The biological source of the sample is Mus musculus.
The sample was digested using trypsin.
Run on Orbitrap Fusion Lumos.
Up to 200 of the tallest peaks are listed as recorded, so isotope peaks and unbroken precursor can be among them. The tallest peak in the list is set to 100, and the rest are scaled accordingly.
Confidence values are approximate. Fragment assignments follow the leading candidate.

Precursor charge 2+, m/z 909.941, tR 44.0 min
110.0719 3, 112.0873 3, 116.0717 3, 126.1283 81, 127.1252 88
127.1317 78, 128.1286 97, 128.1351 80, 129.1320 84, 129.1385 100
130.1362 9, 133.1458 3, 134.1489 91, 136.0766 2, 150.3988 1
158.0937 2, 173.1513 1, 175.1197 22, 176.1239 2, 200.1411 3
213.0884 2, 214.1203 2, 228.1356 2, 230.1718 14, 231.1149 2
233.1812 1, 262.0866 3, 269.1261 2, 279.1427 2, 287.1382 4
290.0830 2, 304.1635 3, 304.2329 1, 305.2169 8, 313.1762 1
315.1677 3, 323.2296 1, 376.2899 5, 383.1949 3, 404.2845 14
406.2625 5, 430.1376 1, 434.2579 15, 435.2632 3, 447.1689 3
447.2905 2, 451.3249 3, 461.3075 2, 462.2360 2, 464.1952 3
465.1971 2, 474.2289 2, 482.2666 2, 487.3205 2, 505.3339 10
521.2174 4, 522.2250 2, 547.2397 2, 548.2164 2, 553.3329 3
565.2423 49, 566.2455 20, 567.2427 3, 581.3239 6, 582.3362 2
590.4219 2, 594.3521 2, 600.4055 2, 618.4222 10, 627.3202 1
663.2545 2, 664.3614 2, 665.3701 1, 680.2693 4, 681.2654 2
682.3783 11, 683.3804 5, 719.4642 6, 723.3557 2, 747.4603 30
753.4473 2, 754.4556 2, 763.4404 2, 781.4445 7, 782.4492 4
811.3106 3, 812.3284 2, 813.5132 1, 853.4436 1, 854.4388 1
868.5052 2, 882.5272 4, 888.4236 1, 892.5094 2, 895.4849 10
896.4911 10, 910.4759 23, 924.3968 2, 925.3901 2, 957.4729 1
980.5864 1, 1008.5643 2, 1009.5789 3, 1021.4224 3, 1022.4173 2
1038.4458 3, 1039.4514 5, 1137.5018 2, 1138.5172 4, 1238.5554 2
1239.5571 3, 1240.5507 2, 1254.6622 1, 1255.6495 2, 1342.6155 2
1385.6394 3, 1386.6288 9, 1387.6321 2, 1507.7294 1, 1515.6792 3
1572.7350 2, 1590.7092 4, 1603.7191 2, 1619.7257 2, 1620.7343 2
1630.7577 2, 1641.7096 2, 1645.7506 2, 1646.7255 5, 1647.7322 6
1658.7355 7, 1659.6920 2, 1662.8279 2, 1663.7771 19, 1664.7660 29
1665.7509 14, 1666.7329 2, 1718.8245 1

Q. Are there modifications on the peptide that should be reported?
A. Yep: a TMTpro tag on the N-terminus and carbamidomethylation on C10.

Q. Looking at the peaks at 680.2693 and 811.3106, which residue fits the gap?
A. Gap 131.0413: methionine (M), residue mass 131.0405.

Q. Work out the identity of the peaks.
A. y1+ +R at 175.12, y2+ +E at 304.16, y3+ +C[Carbamidomethyl] at 464.20, y4+ +T at 565.24, y5+ +D at 680.27, y6+ +M at 811.31, y7+ +I at 924.40, y8+ +N at 1038.45, y9+ +V at 1137.50, y10+ +T at 1238.56, y11+ +F at 1385.64, b1+ +[TMTpro]-E at 434.26, b2+ +F at 581.32, b3+ +T at 682.38, b4+ +V at 781.44, b5+ +N at 895.48, b6+ +I at 1008.56, y1-NH3+ at 158.09, y2-NH3+ at 287.14, y3-NH3+ at 447.17, y4-H2O+ at 547.24, y4-NH3+ at 548.22, y8-NH3+ at 1021.42, b3-H2O+ at 664.36, b4-H2O+ at 763.44, a1+ at 406.26, a2+ at 553.33, a4+ at 753.45, int. TVN at 315.17, int. FTVN at 462.24, immonium R-NH3 at 112.09, intact tag at 305.22, reporter at 126.13, reporter at 127.13, reporter at 127.13, reporter at 128.13, reporter at 128.14, reporter at 129.13, reporter at 129.14, reporter at 130.14, reporter at 133.15, reporter at 134.15, y1+ isotope at 176.12, b1+ isotope at 435.26, y3+ isotope at 465.20, y4+ isotope at 566.25, b3-H2O+ isotope at 665.37, b3+ isotope at 683.38, a4+ isotope at 754.46, b4+ isotope at 782.45, b5+ isotope at 896.49, y8-NH3+ isotope at 1022.42, y10+ isotope at 1239.56, y10+ 2nd isotope at 1240.55

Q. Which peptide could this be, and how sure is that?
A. [TMTpro]-EFTVNIMDTC[Carbamidomethyl]ER (99%)